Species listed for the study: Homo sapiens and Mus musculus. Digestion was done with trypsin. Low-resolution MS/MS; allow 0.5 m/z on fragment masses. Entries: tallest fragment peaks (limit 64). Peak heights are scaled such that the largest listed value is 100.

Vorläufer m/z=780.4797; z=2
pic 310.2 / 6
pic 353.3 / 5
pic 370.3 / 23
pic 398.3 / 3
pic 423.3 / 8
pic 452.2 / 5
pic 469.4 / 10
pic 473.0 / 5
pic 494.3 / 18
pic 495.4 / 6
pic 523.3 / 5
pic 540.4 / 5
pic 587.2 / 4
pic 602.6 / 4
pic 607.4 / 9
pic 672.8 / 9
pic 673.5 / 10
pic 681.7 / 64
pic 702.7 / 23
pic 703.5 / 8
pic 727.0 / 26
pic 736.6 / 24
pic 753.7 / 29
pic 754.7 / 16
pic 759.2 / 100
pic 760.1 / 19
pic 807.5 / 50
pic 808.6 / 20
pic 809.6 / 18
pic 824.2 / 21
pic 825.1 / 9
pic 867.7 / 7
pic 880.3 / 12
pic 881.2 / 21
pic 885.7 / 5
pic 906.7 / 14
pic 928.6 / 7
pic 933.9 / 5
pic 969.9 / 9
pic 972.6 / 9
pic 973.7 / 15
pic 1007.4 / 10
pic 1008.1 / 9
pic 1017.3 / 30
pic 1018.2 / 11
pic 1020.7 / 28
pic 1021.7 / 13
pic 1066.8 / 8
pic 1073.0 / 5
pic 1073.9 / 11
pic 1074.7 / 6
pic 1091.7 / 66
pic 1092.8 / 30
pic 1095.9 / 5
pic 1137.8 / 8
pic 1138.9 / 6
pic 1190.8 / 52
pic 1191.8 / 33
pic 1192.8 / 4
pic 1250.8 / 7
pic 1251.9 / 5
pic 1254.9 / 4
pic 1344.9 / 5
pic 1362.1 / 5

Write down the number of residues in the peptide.
14 residues long.

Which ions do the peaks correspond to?
| m/z | ion |
|---|---|
| 1091.7 | y10 |
| 681.7 | y12^2+ |
| 1190.8 | y11 |
| 807.5 | y7 |
| 1191.8 | y11 iso1 |
| 1092.8 | y10 iso1 |
| 1020.7 | y9 |
| 736.6 | b7-NH3 |
| 370.3 | b3 |
| 808.6 | y7 iso1 |
| 494.3 | y4 |
| 906.7 | y8 |
| 1021.7 | y9 iso1 |
| 469.4 | b4 |
| 607.4 | y5 |
| 423.3 | y3 |
| 1066.8 | b10 |
| 1137.8 | b11 |
| 1250.8 | b12 |
| 310.2 | y2 |
| 495.4 | y4 iso1 |
| 1138.9 | b11 iso1 |
| 523.3 | b5-NH3 |
| 1344.9 | y12-NH3 |
| 353.3 | b3-NH3 |
| 540.4 | b5 |
| 1251.9 | b12 iso1 |
| 452.2 | b4-NH3 |

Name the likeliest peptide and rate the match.
VVK(carb)VANVSLLALYK (0.85); else (carb)-VVKVANVSLLALYK (0.05)

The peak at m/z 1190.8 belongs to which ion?
The peak at m/z 1190.8 is the ion y11, which here means the last 11 residues (VANVSLLALYK), charge 1+.